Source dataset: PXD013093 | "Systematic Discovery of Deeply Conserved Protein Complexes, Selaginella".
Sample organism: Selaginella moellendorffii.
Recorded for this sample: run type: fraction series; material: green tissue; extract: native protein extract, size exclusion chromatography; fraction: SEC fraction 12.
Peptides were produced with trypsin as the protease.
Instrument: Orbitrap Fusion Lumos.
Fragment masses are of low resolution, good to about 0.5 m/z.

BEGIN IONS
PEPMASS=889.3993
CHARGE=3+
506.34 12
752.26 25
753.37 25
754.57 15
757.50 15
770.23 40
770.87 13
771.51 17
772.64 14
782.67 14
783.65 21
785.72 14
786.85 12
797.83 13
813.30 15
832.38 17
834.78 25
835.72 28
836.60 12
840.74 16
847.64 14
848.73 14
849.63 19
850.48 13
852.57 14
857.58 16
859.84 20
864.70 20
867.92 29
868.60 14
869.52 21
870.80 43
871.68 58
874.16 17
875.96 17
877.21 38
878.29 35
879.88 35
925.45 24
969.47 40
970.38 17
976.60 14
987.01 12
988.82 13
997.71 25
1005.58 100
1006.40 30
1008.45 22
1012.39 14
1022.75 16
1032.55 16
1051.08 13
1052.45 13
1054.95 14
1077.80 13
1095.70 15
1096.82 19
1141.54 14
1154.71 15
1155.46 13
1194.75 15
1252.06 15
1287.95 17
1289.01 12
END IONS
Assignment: FLSEFEAEM[+15.9949]ASALAGVEAEM[+15.9949]ESGTK
Certainty: 0.90
Formula: C113H176N26O44S2 | Calculated monoisotopic mass: 2665.1775 Da | Intensity explained: 9% | Bond coverage: 5 of 24 | Neutral mass: 2665.176 Da | Order not shown by the fragments: F1-E4, F5-E8, M9-A14, G15-V16, A18-K25
Peak assignments:
  835.72 b16++
  997.71 y9+
  857.58 y17++
  1095.70 y21++
  757.50 b14++
  868.60 y8+